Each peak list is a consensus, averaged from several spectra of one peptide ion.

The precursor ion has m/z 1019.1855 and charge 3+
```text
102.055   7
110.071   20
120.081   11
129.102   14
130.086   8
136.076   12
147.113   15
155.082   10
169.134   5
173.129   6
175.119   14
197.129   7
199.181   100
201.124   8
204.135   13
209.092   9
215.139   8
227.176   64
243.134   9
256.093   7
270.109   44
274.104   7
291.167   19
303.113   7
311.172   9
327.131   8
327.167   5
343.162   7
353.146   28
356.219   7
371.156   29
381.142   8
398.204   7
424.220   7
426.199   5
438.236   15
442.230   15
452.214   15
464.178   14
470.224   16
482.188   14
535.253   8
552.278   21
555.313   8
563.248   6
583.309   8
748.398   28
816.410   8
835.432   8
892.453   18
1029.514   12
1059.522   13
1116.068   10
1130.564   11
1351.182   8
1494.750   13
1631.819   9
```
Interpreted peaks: 147.113 (y1 +K) | 204.135 (y2 +G) | 291.167 (y3 +S) | 438.236 (y4 +F) | 552.278 (y5 +N) | 748.398 (y7 +PV) | 835.432 (y8 +S) | 892.453 (y9 +G) | 1029.514 (y10 +H) | 1130.564 (y11 +T) | 1494.750 (y15) | 1631.819 (y16 +H) | 816.410 (y16++) | 1059.522 (y21++) | 1116.068 (y22++ +L) | 227.176 (b2 +LL) | 356.219 (b3 +E) | 129.102 (y1-H2O) | 130.086 (y1-NH3) | 535.253 (y5-NH3) | 199.181 (a2) | 155.082 (PG internal) | 169.134 (PV-CO internal) | 173.129 (TV-CO internal) | 197.129 (PV internal) | 201.124 (TV internal) | 215.139 (LT internal) | 243.134 (LE internal) | 256.093 (GDT-H2O internal) | 270.109 (PGD internal) | 274.104 (GDT internal) | 303.113 (GMN internal) | 311.172 (PVN internal) | 371.156 (PGDT internal) | 398.204 (SPVN internal) | 470.224 (PGDTV internal) | 583.309 (PGDTVL internal) | 102.055 (Imm-E) | 110.071 (Imm-H) | 120.081 (Imm-F)
Call: LLEPGDTVLGMNLAHGGHLTHGSPVNFSGK
Confidence: 99%
Theoretical neutral mass: 3054.5345 Da
Source protein: Serine hydroxymethyltransferase (glyA, P0A825)
Protein positions: 109-138
Taxon: Escherichia coli
Residues whose order the peaks leave open: P4-V8, G10-A14, G16-L19, P24-V25

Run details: Organism: Escherichia coli. Spectra were acquired by HCD fragmentation.